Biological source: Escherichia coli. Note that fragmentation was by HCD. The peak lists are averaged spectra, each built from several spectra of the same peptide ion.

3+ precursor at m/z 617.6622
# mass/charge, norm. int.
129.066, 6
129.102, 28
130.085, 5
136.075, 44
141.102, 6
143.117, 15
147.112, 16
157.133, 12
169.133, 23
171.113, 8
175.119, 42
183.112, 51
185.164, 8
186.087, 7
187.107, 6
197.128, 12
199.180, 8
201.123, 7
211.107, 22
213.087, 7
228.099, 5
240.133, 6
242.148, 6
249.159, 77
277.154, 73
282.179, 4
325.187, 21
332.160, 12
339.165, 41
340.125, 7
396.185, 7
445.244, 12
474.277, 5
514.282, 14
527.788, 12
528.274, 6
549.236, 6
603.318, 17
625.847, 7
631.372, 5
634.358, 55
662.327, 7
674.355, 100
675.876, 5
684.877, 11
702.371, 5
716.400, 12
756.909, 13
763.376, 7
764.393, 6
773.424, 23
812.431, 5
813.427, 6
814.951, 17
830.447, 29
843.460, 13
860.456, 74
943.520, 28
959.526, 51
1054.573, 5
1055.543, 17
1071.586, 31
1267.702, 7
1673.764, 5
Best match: Q[-17.0265]VQGSTPVQLNLENGKR 99%
PTMs: cyclisation to pyroglutamate on Q1; Calculated mass: 1849.9646 Da; Bonds covered: 12 of 16; Source protein: Multidrug resistance protein MdtE (mdtE, P37636); Order not fixed by the main ion series: Q1-V2, P7-V8, N14-K16
Fragment assignments: y1 at 175.119, a2 at 183.112, b2 at 211.107, PVQ internal at 325.187, b3 at 339.165, b4 at 396.185, y4 at 474.277, y9-17(2+) at 527.788, y5 at 603.318, y11-17(2+) at 625.847, y11(2+) at 634.358, y12-18(2+) at 675.876, y12(2+) at 684.877, y6 at 716.400, y14(2+) at 756.909, y7-18 at 812.431, y7-17 at 813.427, y7 at 830.447, y8 at 943.520, y9-17 at 1054.573, y9 at 1071.586, y11 at 1267.702